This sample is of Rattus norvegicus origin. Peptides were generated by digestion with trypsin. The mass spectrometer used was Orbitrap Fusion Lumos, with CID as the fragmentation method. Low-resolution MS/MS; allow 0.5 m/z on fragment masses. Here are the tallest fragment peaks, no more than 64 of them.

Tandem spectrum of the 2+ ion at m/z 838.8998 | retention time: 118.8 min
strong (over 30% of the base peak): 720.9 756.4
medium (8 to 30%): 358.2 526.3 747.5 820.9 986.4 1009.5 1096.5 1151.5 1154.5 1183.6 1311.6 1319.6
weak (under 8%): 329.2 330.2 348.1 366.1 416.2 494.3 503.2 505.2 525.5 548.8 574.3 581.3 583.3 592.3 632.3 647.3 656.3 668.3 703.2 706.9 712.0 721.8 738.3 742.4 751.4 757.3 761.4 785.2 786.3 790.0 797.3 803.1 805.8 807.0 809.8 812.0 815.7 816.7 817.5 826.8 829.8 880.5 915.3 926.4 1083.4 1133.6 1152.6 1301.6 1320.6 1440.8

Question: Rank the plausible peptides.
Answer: (+229.16)-QPAPQEESSQEAF
Estimated confidence: very high, 99%

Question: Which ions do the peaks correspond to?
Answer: 358.2 = b(1) | 366.1 = y(3) | 526.3 = b(3) | 581.3 = y(5) | 668.3 = y(6) | 751.4 = b(5) | 797.3 = y(7) | 829.8 = parent-H2O(2+) | 880.5 = b(6) | 926.4 = y(8) | 1009.5 = b(7) | 1096.5 = b(8) | 1151.5 = y(10) | 1152.6 = y(10) isotope | 1183.6 = b(9) | 1311.6 = b(10) | 1319.6 = y(12) | 1320.6 = y(12) isotope

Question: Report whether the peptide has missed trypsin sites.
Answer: No missed cleavages.

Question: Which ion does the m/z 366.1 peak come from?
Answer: That's y(3) at m/z 366.1, in other words the last 3 residues (EAF), charge 1+.

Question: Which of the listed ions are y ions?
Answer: y3, y5, y6, y7, y8, y10 and y12.